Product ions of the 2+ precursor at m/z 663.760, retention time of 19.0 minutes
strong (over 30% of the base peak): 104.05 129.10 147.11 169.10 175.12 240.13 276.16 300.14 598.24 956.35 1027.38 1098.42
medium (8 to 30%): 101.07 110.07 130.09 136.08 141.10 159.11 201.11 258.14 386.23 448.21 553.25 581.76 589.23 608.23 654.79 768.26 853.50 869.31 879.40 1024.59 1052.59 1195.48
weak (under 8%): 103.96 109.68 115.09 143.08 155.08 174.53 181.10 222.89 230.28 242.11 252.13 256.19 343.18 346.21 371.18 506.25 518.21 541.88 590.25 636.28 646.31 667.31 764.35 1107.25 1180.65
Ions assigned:
- 147.11: y1 +K
- 276.16: y2 +E
- 448.21: y4 +GD
- 608.23: y5 +C[+57.0215]
- 768.26: y6 +C[+57.0215]
- 869.31: y7 +T
- 956.35: y8 +S
- 1027.38: y9 +A
- 1098.42: y10 +A
- 1195.48: y11 +P
- 598.24: y11 2+
- 300.14: b3 +MPA
- 371.18: b4 +A
- 129.10: y1-H2O
- 130.09: y1-NH3
- 258.14: y2-H2O
- 589.23: y11-H2O 2+
- 201.11: a2
- 115.09: internal AA-CO
- 141.10: internal PA-CO
- 143.08: internal AA
- 169.10: internal PA
- 240.13: internal PAA
- 104.05: imm(M)
Top hit: MPAASTC[+57.0215]C[+57.0215]GDEK, 99%
Molecular formula: C50H83N15O21S3 | Monoisotopic mass: 1325.5050 Da | Explained intensity: 70% | Bonds covered: 10 of 11 | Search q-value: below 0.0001 | Protein match: Protein transport protein Sec16A (SEC16A, O15027) | Protein's organism: Homo sapiens | Neutral mass: 1325.505 Da | Residues the ladder does not order: G9-D10

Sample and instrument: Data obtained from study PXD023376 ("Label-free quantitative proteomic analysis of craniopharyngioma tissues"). The sample was prepared from Homo sapiens. Sample details: material: tumor tissue; clinical group: adamantinomatous craniopharyngioma. Digestion of the proteins employed trypsin. Data were collected with HCD fragmentation on Q Exactive Plus.